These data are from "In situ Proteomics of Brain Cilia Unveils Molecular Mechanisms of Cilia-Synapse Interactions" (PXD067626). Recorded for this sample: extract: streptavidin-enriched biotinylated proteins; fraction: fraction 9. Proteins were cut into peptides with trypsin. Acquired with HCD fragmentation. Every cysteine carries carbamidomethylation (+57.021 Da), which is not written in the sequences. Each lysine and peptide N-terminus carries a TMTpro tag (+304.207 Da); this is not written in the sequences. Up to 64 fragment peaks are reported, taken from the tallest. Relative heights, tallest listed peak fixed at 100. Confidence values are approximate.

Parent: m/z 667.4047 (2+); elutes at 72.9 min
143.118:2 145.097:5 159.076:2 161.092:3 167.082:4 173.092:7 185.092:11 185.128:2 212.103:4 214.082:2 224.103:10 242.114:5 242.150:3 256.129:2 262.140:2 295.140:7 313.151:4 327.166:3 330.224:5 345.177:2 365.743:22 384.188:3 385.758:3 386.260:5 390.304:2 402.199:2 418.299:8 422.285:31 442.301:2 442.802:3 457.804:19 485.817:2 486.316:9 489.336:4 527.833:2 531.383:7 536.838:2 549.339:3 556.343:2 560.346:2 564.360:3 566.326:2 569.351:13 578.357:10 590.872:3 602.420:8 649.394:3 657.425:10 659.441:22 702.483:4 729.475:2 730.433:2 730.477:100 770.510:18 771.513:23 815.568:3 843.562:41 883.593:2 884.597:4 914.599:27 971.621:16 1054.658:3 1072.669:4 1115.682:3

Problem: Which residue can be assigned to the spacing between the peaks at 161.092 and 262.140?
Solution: The spacing comes out at 101.048. That corresponds to threonine (T), residue mass 101.048.

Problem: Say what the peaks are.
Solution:
ion	m/z
y2	161.092
y3	262.140
b1	418.299
b2	531.383
b3	602.420
b4	659.441
b5	730.477
b6	843.562
b7	914.599
b8	971.621
b9	1072.669
y4-H2O	345.177
y5-H2O	402.199
b9-H2O	1054.658
a1	390.304
a5	702.483
a6	815.568
internal TA-CO	145.097
internal GT	159.076
internal TA	173.092
internal LA	185.128
internal LAG	242.150

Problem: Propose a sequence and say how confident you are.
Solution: LLAGALAGTTAA - very high

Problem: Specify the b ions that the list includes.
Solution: b1, b2, b3, b4, b5, b6, b7, b8 and b9.

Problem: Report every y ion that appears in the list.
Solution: y2 and y3.

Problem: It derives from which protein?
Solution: Mitochondrial coenzyme A transporter SLC25A42 (Slc25a42, Q8R0Y8), residues 135 to 146.